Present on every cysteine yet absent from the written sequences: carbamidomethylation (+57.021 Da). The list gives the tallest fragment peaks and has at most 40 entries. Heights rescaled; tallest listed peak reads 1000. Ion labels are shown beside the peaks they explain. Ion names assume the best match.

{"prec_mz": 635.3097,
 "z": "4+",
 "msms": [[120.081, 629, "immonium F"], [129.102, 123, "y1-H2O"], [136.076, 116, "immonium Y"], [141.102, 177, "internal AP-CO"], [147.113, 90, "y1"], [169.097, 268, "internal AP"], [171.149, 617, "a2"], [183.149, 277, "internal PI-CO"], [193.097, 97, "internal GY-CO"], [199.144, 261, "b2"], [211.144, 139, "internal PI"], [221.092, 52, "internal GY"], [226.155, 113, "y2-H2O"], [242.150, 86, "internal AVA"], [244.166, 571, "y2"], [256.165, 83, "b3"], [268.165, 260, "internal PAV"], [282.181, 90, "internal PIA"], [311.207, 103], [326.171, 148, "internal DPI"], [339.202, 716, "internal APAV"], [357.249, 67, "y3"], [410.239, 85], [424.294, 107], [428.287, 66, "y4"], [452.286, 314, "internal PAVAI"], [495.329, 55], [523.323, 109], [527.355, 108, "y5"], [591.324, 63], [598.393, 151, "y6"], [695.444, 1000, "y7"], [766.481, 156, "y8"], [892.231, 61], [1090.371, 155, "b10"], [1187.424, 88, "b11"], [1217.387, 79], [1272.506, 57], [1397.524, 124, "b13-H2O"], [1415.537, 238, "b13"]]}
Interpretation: VVGYADGECDPIDFPIAPAVAIPK + an aluminium ion in place of three protons (+23.958 Da) (site open), probability 0.90
Measured neutral mass: 2537.210 Da

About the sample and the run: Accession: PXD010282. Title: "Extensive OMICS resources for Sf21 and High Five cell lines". Species listed for the study: Spodoptera frugiperda and Trichoplusia ni. Sample details: strain: Sf21; material: cells; extract: tryptic peptides, high pH reversed-phase prefractionated; method: MaxQuant Andromeda peak list, HCD FTMS. For digestion, trypsin was used. Charge deconvolution was applied to those fragments whose charge was readable.